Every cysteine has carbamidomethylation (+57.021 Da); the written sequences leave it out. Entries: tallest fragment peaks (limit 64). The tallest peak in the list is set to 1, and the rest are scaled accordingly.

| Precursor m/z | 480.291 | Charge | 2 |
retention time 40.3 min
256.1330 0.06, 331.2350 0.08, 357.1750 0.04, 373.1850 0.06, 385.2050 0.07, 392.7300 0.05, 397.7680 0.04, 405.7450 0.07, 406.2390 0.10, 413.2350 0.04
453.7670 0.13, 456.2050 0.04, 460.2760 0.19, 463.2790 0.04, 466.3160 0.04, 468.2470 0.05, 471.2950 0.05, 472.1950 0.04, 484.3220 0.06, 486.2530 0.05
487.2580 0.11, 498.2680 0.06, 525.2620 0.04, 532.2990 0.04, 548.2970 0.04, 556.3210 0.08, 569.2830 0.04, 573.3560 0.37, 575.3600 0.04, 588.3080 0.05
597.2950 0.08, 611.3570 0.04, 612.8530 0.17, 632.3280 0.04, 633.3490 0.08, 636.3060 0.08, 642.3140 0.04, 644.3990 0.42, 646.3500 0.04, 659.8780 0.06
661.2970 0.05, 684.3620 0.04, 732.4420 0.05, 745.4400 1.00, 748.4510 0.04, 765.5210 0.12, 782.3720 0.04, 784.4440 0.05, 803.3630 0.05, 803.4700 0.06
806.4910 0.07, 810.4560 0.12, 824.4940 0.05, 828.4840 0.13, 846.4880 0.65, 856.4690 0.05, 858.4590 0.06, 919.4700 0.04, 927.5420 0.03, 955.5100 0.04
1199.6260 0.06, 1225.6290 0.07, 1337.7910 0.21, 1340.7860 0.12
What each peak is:
331.2350	y3
460.2760	y4
573.3560	y5
644.3990	y6
745.4400	y7
846.4880	y8
828.4840	y8-H2O
471.2950	p-H2O++
385.2050	internal AIEA
Interpretation: LTTAIEALK
Conf.: 99%
Alternative assignments: none close
Chemical formula: C43H78N10O14
Matched intensity: 46%
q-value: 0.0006
Observed mass: 958.567 Da

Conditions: Digestion was done with trypsin. Acquired on timsTOF Pro.